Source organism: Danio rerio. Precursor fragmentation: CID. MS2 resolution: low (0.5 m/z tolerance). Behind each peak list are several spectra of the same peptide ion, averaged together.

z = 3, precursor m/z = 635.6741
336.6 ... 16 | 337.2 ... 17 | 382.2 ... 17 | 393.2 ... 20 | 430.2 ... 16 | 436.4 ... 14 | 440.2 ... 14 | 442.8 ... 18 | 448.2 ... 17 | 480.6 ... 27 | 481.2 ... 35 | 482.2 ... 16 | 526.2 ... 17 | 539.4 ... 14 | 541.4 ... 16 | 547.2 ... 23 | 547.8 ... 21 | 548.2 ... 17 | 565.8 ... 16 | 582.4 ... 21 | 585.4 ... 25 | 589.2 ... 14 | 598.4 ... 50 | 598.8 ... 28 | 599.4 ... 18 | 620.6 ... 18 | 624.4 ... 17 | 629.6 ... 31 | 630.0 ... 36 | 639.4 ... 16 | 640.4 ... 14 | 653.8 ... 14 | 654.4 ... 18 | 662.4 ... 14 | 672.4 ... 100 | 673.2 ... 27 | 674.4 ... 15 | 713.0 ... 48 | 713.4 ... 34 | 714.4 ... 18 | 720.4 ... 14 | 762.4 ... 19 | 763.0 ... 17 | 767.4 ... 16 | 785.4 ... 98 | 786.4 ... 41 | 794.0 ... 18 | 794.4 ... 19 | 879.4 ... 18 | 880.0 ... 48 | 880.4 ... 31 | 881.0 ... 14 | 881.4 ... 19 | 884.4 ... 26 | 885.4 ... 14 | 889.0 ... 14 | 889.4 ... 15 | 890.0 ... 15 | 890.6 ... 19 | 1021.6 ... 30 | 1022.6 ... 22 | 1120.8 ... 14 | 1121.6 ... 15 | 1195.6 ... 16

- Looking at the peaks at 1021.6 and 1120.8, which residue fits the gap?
  That is a gap of 99.2, so it matches valine (V) (residue mass 99.1).

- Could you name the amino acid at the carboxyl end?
  Lysine (K).

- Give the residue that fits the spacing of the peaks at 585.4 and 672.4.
  The gap comes to 87.0. The residue that fits is serine (S), residue mass 87.0.

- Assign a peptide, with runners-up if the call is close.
  Q[Gln->pyro-Glu]VGNVTKPTIVISHEGDK (prob. 99%)

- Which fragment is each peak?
  672.4 = y6+, 785.4 = y7+, 598.4 = y11++, 713.0 = y13++, 880.0 = b17++, 786.4 = y7+ isotope, 630.0 = precursor-H2O+++, 481.2 = b5+, 1021.6 = b10+, 884.4 = y8+, 585.4 = y5+, 1022.6 = b10+ isotope, 582.4 = b6+, 762.4 = y14++, 442.8 = y8++, 794.0 = b15++, 382.2 = b4+, 448.2 = y4+, 1195.6 = y11+, 767.4 = y7-H2O+, 430.2 = y4-H2O+, 1120.8 = b11+, 885.4 = y8+ isotope, 662.4 = y12++

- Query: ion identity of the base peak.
  Peak at m/z 672.4, assigned y6+: the last 6 residues (SHEGDK), charge 1+.